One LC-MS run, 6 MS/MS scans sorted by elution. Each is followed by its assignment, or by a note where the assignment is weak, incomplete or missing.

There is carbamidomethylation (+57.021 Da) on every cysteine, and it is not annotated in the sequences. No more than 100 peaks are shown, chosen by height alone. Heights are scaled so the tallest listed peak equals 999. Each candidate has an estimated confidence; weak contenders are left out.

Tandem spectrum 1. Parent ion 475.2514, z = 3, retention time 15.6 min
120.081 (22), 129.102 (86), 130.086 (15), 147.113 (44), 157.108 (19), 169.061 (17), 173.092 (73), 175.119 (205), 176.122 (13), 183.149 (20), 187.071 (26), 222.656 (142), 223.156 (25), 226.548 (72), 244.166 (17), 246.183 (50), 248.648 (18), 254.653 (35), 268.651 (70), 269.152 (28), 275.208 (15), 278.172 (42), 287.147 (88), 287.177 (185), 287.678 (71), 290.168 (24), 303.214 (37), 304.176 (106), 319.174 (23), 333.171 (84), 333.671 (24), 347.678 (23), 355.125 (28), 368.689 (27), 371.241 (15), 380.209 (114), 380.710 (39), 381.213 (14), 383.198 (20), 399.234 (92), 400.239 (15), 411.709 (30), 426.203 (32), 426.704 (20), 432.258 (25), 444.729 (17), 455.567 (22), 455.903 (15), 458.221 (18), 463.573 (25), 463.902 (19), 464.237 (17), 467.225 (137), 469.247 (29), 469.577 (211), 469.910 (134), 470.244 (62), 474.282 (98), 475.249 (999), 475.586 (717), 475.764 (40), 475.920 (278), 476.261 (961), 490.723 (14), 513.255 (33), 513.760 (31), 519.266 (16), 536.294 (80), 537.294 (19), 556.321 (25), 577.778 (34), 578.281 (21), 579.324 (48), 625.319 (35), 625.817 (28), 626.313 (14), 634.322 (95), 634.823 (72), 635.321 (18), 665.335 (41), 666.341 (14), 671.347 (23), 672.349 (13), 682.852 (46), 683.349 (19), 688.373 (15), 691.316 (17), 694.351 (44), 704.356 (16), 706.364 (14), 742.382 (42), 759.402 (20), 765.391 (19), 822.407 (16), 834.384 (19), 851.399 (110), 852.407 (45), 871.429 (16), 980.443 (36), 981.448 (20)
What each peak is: y1 +R (175.12) | y3²⁺ +LR (222.66) | y4²⁺ +E (287.18) | y5 +D (688.37) | y6 +A (759.40) | y6²⁺ (380.21) | y7²⁺ +E (444.73) | y8²⁺ +H (513.26) | y9²⁺ +E (577.78) | y10²⁺ +I (634.32) | b3 +RIE (399.23) | b4 +H (536.29) | b4²⁺ (268.65) | b5 +E (665.34) | b5²⁺ (333.17) | b6²⁺ +A (368.69) | b7 +D (851.40) | b7²⁺ (426.20) | b8 +E (980.44) | b8²⁺ (490.72) | b10²⁺ +LR (625.32) | y1-H2O (157.11) | y4-NH3 (556.32) | y4-H2O²⁺ (278.17) | y5-NH3 (671.35) | y6-NH3 (742.38) | y7-NH3 (871.43) | b4-NH3 (519.27) | a3 (371.24) | p-H2O³⁺ (469.25) | p-NH3³⁺ (469.58) | p³⁺ (475.25) | y1+i (176.12) | y3²⁺+i (223.16) | b4²⁺+i (269.15) | y4²⁺+i (287.68) | b5²⁺+i (333.67) | y6²⁺+i (380.71) | y6²⁺+2i (381.21) | b3+i (400.24) | b7²⁺+i (426.70) | p-NH3³⁺+i (469.91) | p-NH3³⁺+2i (470.24) | p³⁺+i (475.59) | p³⁺+2i (475.92) | y8²⁺+i (513.76) | b4+i (537.29) | y9²⁺+i (578.28) | b10²⁺+i (625.82) | b10²⁺+2i (626.31) | y10²⁺+i (634.82) | y10²⁺+2i (635.32) | b5+i (666.34) | y5-NH3+i (672.35) | b7+i (852.41) | b8+i (981.45)
Candidates, best first:
  RIEHEADELRR - secure, 99%
Further peaks fit a co-eluting peptide: EGADFEKR/2 at m/z 476.23, with b2 (187.07) | y2 (303.21) | y3 (432.26) | y4 (579.32) | y5 (694.35) | y6 (765.39) | y7 (822.41)

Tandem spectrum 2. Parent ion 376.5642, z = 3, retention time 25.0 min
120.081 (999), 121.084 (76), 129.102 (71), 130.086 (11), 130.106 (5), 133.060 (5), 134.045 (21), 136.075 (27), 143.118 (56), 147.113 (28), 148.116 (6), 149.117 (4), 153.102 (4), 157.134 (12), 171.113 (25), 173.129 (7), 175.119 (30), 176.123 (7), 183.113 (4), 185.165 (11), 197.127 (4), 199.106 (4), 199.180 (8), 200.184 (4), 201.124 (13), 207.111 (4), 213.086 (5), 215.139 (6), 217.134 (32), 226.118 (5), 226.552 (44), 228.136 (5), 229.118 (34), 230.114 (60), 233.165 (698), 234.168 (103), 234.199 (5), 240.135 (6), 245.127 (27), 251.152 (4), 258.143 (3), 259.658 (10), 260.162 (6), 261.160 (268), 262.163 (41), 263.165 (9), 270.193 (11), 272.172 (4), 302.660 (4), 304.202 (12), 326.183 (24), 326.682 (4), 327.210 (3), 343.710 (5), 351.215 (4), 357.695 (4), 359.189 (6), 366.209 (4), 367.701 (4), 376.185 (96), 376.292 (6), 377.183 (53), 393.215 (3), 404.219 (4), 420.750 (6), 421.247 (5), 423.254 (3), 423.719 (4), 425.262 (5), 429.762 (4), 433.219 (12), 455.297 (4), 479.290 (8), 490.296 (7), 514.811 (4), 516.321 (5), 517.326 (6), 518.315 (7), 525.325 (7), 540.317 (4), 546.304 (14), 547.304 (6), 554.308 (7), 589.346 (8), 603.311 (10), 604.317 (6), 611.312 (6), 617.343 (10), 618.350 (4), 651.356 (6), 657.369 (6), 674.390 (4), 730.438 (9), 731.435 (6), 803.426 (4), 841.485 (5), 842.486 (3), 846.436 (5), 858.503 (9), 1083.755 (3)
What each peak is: y1 +K (147.11) | y4 +KLE (517.33) | y6 +NV (730.44) | y7 +Q (858.50) | y7²⁺ (429.76) | y8²⁺ +V (479.29) | y9²⁺ +A (514.81) | b2 +VA (171.11) | y1-H2O (129.10) | y1-NH3 (130.09) | y2-H2O (258.14) | y7-NH3 (841.49) | y7-H2O²⁺ (420.75) | b2-H2O (153.10) | a2 (143.12) | y1-H2O+i (130.11) | y1+i (148.12) | y6+i (731.44) | y7-NH3+i (842.49)
Candidates, best first:
  VAVQNVKLEK - uncertain, 60%

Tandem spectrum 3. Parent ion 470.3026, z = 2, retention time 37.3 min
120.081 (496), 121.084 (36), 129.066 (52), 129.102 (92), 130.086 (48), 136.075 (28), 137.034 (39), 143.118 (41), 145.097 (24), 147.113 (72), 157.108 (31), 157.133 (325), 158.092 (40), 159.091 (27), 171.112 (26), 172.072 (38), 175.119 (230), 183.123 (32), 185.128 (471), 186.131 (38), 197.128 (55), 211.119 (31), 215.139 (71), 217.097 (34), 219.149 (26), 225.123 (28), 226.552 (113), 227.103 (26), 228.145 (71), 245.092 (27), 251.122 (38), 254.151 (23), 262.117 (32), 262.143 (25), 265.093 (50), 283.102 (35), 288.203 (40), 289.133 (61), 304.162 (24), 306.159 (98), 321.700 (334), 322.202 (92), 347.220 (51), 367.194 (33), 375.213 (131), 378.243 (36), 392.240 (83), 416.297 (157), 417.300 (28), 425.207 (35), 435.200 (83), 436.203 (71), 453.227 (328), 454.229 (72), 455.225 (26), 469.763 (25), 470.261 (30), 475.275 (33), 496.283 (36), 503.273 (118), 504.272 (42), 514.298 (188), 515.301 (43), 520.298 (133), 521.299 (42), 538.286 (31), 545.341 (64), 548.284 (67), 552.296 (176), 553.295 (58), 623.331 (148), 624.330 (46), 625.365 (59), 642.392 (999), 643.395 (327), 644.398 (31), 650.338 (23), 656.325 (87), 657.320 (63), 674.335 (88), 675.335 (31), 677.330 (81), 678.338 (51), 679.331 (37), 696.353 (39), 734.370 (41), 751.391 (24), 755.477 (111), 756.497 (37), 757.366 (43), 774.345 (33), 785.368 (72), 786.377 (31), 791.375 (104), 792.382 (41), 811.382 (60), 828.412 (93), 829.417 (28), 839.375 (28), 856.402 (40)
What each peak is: y1 +K (147.11) | y3 +IR (416.30) | y4 +E (545.34) | y5 +P (642.39) | y5²⁺ (321.70) | y6 +I (755.48) | y6²⁺ (378.24) | b2 +AL (185.13) | y1-H2O (129.10) | y1-NH3 (130.09) | y5-NH3 (625.37) | a2 (157.13) | b2+i (186.13) | y5²⁺+i (322.20) | y3+i (417.30) | y5+i (643.40) | y5+2i (644.40)
Candidates, best first:
  ALIPEIRK - probable, 95%
Further peaks fit a co-eluting peptide: FNELMER/2 at m/z 469.72, with y1 (175.12) | b2 (262.12) | y2 (304.16) | y3 (435.20) | y4 (548.28) | y5 (677.33) | y6 (791.38)

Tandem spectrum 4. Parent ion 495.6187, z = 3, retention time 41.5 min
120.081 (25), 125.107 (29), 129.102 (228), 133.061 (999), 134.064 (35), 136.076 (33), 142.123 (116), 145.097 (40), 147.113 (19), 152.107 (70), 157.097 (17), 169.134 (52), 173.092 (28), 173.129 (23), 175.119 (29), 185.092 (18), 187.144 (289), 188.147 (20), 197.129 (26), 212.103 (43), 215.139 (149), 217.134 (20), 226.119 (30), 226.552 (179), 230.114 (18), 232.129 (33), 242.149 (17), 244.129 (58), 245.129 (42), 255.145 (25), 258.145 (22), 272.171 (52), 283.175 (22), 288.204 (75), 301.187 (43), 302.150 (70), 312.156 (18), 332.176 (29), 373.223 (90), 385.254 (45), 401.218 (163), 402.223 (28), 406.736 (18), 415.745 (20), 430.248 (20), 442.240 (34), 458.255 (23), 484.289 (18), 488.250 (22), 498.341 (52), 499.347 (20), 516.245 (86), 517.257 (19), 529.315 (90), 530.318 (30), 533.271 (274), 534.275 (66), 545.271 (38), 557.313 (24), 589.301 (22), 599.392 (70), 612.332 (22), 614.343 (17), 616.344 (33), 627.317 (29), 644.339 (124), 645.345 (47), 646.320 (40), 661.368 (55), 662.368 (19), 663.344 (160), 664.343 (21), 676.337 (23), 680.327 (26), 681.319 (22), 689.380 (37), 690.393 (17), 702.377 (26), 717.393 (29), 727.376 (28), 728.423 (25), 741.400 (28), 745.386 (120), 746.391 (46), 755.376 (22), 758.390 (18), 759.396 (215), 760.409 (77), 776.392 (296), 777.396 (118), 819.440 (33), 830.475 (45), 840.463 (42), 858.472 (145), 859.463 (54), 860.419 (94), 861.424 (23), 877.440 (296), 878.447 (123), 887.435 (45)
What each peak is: y1 +R (175.12) | y2 +P (272.17) | y3 +L (385.25) | y4 +I (498.34) | y5 +T (599.39) | y6 +E (728.42) | b4 (442.24) | y2-NH3 (255.15) | y7-NH3²⁺ (406.74) | y4+i (499.35)
Candidates, best first:
  KGQQLTTETILPR - probable, 90%

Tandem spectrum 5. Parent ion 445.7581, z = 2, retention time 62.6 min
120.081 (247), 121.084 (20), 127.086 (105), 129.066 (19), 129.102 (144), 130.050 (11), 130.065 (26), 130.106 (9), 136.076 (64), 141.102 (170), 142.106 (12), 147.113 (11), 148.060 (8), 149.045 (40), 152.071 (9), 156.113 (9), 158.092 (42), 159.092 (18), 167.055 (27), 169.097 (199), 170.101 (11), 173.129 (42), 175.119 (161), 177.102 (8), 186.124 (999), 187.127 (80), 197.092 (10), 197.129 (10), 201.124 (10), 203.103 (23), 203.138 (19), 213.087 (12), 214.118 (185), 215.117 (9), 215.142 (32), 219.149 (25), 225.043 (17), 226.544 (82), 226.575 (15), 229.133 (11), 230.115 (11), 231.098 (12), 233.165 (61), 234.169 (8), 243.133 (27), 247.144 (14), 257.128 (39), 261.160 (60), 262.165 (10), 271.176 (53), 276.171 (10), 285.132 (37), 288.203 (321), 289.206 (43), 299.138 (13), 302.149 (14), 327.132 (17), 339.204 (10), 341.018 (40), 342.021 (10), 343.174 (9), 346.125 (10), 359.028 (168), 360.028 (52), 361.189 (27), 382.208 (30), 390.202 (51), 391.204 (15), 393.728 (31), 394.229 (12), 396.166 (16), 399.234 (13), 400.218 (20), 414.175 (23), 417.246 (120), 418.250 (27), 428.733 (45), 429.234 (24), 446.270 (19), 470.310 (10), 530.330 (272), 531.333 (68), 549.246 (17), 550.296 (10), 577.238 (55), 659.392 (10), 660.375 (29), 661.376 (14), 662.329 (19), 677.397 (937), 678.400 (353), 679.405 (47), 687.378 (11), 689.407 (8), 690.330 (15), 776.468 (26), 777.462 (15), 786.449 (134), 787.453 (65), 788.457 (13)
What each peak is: y1 +R (175.12) | y2 +I (288.20) | y3 +E (417.25) | y4 +L (530.33) | y5 +F (677.40) | y5²⁺ (339.20) | y6 +V (776.47) | b2 +NV (214.12) | b3 +F (361.19) | y1-NH3 (158.09) | y2-NH3 (271.18) | y3-H2O (399.23) | y3-NH3 (400.22) | y5-H2O (659.39) | y5-NH3 (660.38) | b2-NH3 (197.09) | b3-H2O (343.17) | a2 (186.12) | int VF-CO (219.15) | int FL-CO (233.17) | int LE (243.13) | int VF (247.14) | int FL (261.16) | int FLE (390.20) | imm(F) (120.08) | imm(F)+i (121.08) | a2+i (187.13) | int FL-CO+i (234.17) | int FL+i (262.17) | y2+i (289.21) | int FLE+i (391.20) | y3+i (418.25) | y4+i (531.33) | y5-NH3+i (661.38) | y5+i (678.40) | y5+2i (679.41)
Candidates, best first:
  NVFLEIR - secure, 99%

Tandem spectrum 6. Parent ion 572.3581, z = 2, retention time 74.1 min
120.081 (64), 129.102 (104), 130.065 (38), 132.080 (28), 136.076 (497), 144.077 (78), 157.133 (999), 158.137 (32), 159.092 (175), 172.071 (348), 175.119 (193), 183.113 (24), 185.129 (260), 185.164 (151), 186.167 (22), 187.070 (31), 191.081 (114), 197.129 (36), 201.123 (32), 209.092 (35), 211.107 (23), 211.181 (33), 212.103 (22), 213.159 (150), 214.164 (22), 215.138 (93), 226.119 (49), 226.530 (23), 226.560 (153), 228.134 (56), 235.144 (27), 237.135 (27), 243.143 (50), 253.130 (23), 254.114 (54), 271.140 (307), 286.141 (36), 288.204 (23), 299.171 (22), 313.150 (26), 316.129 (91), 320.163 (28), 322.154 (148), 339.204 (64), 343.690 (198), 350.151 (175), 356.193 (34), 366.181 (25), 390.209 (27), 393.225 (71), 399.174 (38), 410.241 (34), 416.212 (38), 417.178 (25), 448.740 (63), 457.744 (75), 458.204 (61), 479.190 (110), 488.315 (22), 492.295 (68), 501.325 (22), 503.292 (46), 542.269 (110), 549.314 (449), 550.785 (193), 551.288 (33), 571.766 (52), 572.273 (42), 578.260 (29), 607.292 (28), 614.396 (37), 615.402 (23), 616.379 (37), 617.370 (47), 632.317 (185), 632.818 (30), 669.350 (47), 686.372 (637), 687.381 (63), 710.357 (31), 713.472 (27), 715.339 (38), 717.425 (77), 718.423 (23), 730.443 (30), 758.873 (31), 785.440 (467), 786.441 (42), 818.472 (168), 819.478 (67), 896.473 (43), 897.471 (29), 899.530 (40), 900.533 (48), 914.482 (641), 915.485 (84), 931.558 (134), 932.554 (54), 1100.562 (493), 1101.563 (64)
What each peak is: y1 +R (175.12) | y3 +SQ (390.21) | y4 +L (503.29) | y5 +I (616.38) | y6 +T (717.43) | y7 +T (818.47) | y8 +I (931.56) | b2 +VL (213.16) | a2 (185.16) | a2+i (186.17) | b2+i (214.16) | y6+i (718.42) | y7+i (819.48) | y8+i (932.55)
Candidates, best first:
  VLITTILSQR - probable, 90%
Further peaks fit a co-eluting peptide: ALNGVYWEVHGGFLR/3 at m/z 573.30, with b2 (185.13) | y2 (288.20) | b3 (299.17) | b4 (356.19) | y4 (492.30) | y5 (549.31) | y6 (686.37) | y7 (785.44) | y8 (914.48) | y9 (1100.56)

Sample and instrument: Sampled organism(s): Fervidobacterium pennivorans DSM 9078. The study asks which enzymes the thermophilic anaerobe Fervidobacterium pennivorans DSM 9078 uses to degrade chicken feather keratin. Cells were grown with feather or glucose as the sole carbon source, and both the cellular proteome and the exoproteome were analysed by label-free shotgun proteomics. Conditions of this sample: strain: DSM 9078; genome: CP003260. Proteins were cut into peptides with trypsin. Data were collected on Orbitrap Exploris 480.